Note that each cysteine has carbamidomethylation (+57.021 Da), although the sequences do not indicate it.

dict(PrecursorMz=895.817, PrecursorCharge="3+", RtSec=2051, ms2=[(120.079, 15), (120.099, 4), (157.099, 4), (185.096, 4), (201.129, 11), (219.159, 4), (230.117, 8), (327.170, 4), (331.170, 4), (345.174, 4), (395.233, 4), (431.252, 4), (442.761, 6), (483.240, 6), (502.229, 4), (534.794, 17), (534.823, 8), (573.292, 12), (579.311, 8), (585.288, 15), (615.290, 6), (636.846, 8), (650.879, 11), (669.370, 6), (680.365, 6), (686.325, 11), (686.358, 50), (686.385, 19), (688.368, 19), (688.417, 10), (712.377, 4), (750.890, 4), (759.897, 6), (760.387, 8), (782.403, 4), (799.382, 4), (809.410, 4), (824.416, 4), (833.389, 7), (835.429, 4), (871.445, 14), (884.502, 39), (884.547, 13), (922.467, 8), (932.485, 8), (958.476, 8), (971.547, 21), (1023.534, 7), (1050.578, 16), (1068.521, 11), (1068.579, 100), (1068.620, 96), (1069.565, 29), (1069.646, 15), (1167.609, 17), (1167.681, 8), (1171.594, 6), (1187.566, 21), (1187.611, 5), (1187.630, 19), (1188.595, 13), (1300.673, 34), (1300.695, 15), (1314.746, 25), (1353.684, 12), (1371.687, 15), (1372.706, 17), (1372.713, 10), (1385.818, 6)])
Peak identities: {"y6": 688.37, "y8 +PV": 884.50, "y8(2+)": 442.76, "y9 +S": 971.55, "y10 +P": 1068.58, "y10(2+)": 534.79, "y11 +V": 1167.68, "y12 +F": 1314.75, "y13 +A": 1385.82, "b2 +TV": 201.13, "b4 +GS": 345.17, "b6 +LD": 573.29, "b7 +L": 686.39, "b10 +GGA": 871.45, "b11 +S": 958.48, "b13 +TQ": 1187.61, "b14 +I": 1300.67, "b15 +A": 1371.69, "y10-H2O": 1050.58, "b4-H2O": 327.17, "b9-H2O": 782.40, "b15-H2O": 1353.68, "internal-VG": 157.10, "internal-PS": 185.10, "internal-TQ": 230.12, "internal-PVPT": 395.23, "internal-PSPVPT": 579.31, "imm(F)": 120.08, "y10 isotope": 1069.57, "b15 isotope": 1372.71, "b15 isotope": 1372.71}
Suggested sequence: TVGSLDLGGASTQIAFVPSPVPTTLEK, 99%
PTMs: none | Molecular formula: C120H197N29O40 | Calculated monoisotopic mass: 2684.4273 Da | Backbone bonds with an ion: 14 of 26 | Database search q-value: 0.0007

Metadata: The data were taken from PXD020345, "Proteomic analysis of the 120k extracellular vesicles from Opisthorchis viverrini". Sample: Opisthorchis viverrini. Sample details: material: 120k extracellular vesicles from adult worm excretory/secretory products; medium: RPMI 1640 with 1% glucose; extract: intravesicular cargo proteins (sonication release); fraction: gel slice 2. Digestion was done with trypsin. For these measurements the instrument was TripleTOF 6600.